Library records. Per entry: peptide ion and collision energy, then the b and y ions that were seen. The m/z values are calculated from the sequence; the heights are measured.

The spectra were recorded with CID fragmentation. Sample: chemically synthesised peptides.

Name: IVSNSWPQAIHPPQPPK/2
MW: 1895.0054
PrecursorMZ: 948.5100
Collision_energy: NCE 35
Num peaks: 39
300.1918 1 b(3)
341.2183 17 y(3)
414.2347 1 b(4)
457.2664 2 y(8)^2
469.2769 2 y(4)
501.2667 6 b(5)
566.3297 3 y(5)
605.3406 4 y(11)^2
617.3224 2 b(11)^2
663.3824 72 y(6)
687.3461 7 b(6)
698.3802 5 y(12)^2
714.3751 2 b(13)^2
741.8962 1 y(13)^2
778.4044 3 b(14)^2
784.3988 5 b(7)
798.9177 5 y(14)^2
800.4413 22 y(7)
826.9308 4 b(15)^2
842.4337 14 y(15)^2
875.4572 15 b(16)^2
891.9680 4 y(16)^2
912.4574 6 b(8)
913.5254 11 y(8)
983.4945 2 b(9)
984.5625 8 y(9)
1096.5786 8 b(10)
1112.6211 2 y(10)
1209.6738 100 y(11)
1233.6375 54 b(11)
1330.6902 2 b(12)
1395.7532 7 y(12)
1427.7430 1 b(13)
1482.7852 1 y(13)
1555.8016 25 b(14)
1596.8281 1 y(14)
1652.8544 1 b(15)
1683.8601 1 y(15)
1749.9071 1 b(16)

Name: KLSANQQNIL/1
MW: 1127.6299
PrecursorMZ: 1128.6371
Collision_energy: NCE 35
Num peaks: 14
329.2183 1 b(3)
359.2289 1 y(3)
400.2554 1 b(4)
487.2875 4 y(4)
514.2984 17 b(5)
615.3461 6 y(5)
642.3569 31 b(6)
729.3890 8 y(6)
770.4155 41 b(7)
800.4261 4 y(7)
884.4584 50 b(8)
887.4581 13 y(8)
997.5425 100 b(9)
1000.5422 15 y(9)

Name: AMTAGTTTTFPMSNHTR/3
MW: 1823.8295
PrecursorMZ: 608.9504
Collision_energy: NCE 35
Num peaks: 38
175.1190 2 y(1)
203.0849 4 b(2)
207.1164 1 y(3)^2
264.1379 1 y(4)^2
276.1666 2 y(2)
304.1326 4 b(3)
307.6539 1 y(5)^2
373.1741 1 y(6)^2
375.1697 4 b(4)
413.2256 1 y(3)
421.7005 9 y(7)^2
432.1911 2 b(5)
495.2347 7 y(8)^2
527.2685 2 y(4)
533.2388 3 b(6)
545.7585 5 y(9)^2
596.2824 3 y(10)^2
614.3005 2 y(5)
634.2865 2 b(7)
646.8062 13 y(11)^2
697.3301 17 y(12)^2
725.8408 32 y(13)^2
735.3342 1 b(8)
745.3410 3 y(6)
761.3594 31 y(14)^2
775.3423 2 b(15)^2
811.8832 100 y(15)^2
825.8661 3 b(16)^2
836.3818 1 b(9)
842.3937 8 y(7)
877.4034 1 y(16)^2
983.4503 1 b(10)
989.4622 1 y(8)
1080.5031 1 b(11)
1090.5099 1 y(9)
1191.5575 1 y(10)
1450.6743 1 y(13)
1549.6774 1 b(15)

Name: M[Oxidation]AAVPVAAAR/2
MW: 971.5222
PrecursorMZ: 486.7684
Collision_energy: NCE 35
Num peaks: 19
175.1190 1 y(1)
219.0798 17 b(2)
244.1530 1 y(5)^2
246.1561 1 y(2)
290.1169 23 b(3)
292.6794 2 y(6)^2
317.1932 1 y(3)
342.2136 1 y(7)^2
377.7321 1 y(8)^2
388.2303 2 y(4)
389.1853 42 b(4)
584.3515 100 y(6)
585.3065 26 b(6)
656.3436 1 b(7)
683.4199 24 y(7)
727.3807 1 b(8)
754.4570 13 y(8)
798.4178 1 b(9)
825.4941 1 y(9)

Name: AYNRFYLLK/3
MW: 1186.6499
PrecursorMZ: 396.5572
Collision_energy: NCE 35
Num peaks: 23
147.1128 2 y(1)
187.1441 1 y(3)^2
235.1077 10 b(2)
253.1295 2 b(4)^2
260.1969 2 y(2)
268.6758 1 y(4)^2
326.6637 3 b(5)^2
342.2100 1 y(5)^2
349.1506 1 b(3)
373.2809 10 y(3)
408.1954 3 b(6)^2
420.2605 3 y(6)^2
464.7374 2 b(7)^2
477.2820 100 y(7)^2
505.2518 1 b(4)
521.2795 2 b(8)^2
536.3442 7 y(4)
558.8137 41 y(8)^2
652.3202 2 b(5)
683.4127 1 y(5)
815.3835 1 b(6)
928.4676 1 b(7)
1041.5516 1 b(8)

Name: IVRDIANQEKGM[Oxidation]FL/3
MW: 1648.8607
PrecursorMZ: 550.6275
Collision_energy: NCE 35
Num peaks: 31
185.1341 1 b(3)^2
213.1598 1 b(2)
279.1703 9 y(2)
299.1896 1 b(5)^2
334.7081 1 b(6)^2
369.2609 2 b(3)
370.6860 1 y(6)^2
391.7296 2 b(7)^2
434.7153 2 y(7)^2
455.7589 8 b(8)^2
483.2272 2 y(4)
484.2878 2 b(4)
491.7368 9 y(8)^2
520.2802 5 b(9)^2
527.2553 2 y(9)^2
584.3276 2 b(10)^2
597.3719 2 b(5)
611.3221 5 y(5)
641.3108 1 y(11)^2
668.4090 6 b(6)
686.3561 48 b(12)^2
719.3614 3 y(12)^2
740.3647 7 y(6)
759.8903 100 b(13)^2
768.8956 4 y(13)^2
782.4519 3 b(7)
868.4233 2 y(7)
910.5105 1 b(8)
982.4662 1 y(8)
1039.5531 1 b(9)
1053.5034 1 y(9)

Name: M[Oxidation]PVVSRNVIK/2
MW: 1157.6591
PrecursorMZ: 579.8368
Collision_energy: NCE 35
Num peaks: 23
245.0954 15 b(2)
260.1969 22 y(2)
315.2083 1 y(5)^2
343.6863 1 b(6)^2
344.1638 31 b(3)
359.2653 5 y(3)
400.7078 10 b(7)^2
408.2585 5 y(7)^2
443.2323 20 b(4)
450.2420 100 b(8)^2
457.7927 44 y(8)^2
473.3082 6 y(4)
506.7841 50 b(9)^2
530.2643 9 b(5)
629.4093 6 y(5)
686.3654 7 b(6)
716.4413 46 y(6)
800.4083 9 b(7)
815.5098 59 y(7)
899.4767 73 b(8)
914.5782 23 y(8)
1011.6309 13 y(9)
1012.5608 100 b(9)